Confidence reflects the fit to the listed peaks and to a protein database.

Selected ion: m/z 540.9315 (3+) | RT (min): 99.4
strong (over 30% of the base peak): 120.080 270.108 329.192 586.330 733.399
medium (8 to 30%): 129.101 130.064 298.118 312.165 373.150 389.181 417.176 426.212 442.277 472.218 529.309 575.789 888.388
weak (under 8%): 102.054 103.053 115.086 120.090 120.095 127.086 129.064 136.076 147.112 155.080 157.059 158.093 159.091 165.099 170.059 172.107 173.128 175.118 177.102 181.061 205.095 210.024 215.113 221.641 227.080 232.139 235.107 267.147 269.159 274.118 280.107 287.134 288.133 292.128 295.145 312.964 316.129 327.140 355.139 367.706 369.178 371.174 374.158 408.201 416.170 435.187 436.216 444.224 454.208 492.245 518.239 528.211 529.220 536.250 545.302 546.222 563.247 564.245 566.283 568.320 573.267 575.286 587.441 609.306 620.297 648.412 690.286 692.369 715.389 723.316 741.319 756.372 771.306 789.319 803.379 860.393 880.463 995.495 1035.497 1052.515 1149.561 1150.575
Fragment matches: 586.330 (y6), 120.080 (imm. F), 329.192 (y3), 733.399 (y7), 270.108 (internal PGD), 529.309 (y5), 312.165 (y3-NH3), 417.176 (internal PGDF), 888.388 (b8), 442.277 (y4), 373.150 (b3), 298.118 (b2-H2O), 575.789 (y11++ 13C), 472.218 (b4), 355.139 (b3-H2O), 575.286 (y11++), 175.118 (y1), 568.320 (y6-H2O), 444.224 (a4), 1052.515 (y10), 741.319 (b7), 454.208 (b4-H2O), 880.463 (y8), 860.393 (a8), 564.245 (internal PGDFF), 155.080 (internal PG), 288.133 (a2), 267.147 (internal FF-CO), 566.283 (y11-H2O++), 1149.561 (y11), 316.129 (b2), 715.389 (y7-H2O), 165.099 (y3++), 995.495 (y9), 232.139 (y2), 292.128 (internal FGS), 274.118 (internal FGS-H2O), 205.095 (internal FG), 295.145 (internal FF), 159.091 (imm. W), 158.093 (y1-NH3), 127.086 (internal PG-CO), 221.641 (y4++), 102.054 (a1), 369.178 (internal VPGD), 1035.497 (y10-NH3), 723.316 (b7-H2O), 215.113 (y2-NH3), 177.102 (internal FG-CO)
Putative IDs:
1. EWGVPGDFFGSLPGR | high
Cleavages seen: 13 of 14; From protein: Peroxiredoxin Q, chloroplastic (KIW84_040684, A0A9D5AKE0); Position in protein: 174-188; Observed mass: 1619.773 Da; Residues whose order the peaks leave open: E1-W2

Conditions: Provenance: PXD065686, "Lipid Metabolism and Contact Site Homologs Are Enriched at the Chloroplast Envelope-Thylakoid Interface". Organism(s): Lathyrus oleraceus. Sample details: material: chloroplast membrane fraction; extract: sucrose gradient membrane fraction, in-gel tryptic digest. Digestion enzyme: trypsin. Instrument for these spectra: Orbitrap Eclipse.